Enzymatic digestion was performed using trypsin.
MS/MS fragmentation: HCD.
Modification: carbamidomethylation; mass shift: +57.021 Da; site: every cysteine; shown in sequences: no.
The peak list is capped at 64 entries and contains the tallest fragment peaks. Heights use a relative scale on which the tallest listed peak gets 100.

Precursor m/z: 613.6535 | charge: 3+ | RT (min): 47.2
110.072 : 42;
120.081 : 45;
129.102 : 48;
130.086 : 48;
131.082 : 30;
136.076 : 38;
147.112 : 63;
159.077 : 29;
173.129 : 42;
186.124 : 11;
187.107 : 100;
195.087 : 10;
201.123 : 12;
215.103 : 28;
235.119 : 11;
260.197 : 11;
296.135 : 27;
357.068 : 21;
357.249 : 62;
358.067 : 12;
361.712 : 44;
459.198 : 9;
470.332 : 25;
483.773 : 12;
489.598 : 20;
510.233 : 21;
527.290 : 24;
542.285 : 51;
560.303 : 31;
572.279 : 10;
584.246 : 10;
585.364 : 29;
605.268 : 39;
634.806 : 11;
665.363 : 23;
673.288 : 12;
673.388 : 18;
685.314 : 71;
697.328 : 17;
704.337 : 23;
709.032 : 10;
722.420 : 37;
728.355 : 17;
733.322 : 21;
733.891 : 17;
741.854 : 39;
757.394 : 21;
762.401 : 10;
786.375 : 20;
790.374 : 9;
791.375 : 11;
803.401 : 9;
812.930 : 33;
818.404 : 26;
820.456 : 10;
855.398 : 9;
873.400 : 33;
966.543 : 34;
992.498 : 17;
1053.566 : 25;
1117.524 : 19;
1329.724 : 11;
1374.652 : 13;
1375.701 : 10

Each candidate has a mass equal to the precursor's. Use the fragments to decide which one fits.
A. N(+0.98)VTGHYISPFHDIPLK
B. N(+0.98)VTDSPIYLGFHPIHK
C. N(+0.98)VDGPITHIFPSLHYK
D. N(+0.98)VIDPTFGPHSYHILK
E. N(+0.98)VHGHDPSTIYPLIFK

A, N(+0.98)VTGHYISPFHDIPLK.

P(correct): 99%
Marked peaks:
* 147.112 = y1
* 260.197 = y2
* 357.249 = y3
* 470.332 = y4
* 585.364 = y5
* 722.420 = y6
* 361.712 = y6²⁺
* 966.543 = y8
* 483.773 = y8²⁺
* 1053.566 = y9
* 527.290 = y9²⁺
* 1329.724 = y11
* 665.363 = y11²⁺
* 733.891 = y12²⁺
* 762.401 = y13²⁺
* 812.930 = y14²⁺
* 542.285 = y14³⁺
* 215.103 = b2
* 510.233 = b5
* 673.288 = b6
* 786.375 = b7
* 873.400 = b8
* 1117.524 = b10
* 685.314 = b12²⁺
* 741.854 = b13²⁺
* 790.374 = b14²⁺
* 129.102 = y1-H2O
* 130.086 = y1-NH3
* 855.398 = b8-H2O
* 187.107 = a2
* 131.082 = int. TG-CO
* 159.077 = int. TG
* 173.129 = int. VT-CO
* 195.087 = int. GH
* 201.123 = int. VT
* 296.135 = int. TGH
* 459.198 = int. TGHY
* 110.072 = Imm-H
* 120.081 = Imm-F
* 136.076 = Imm-Y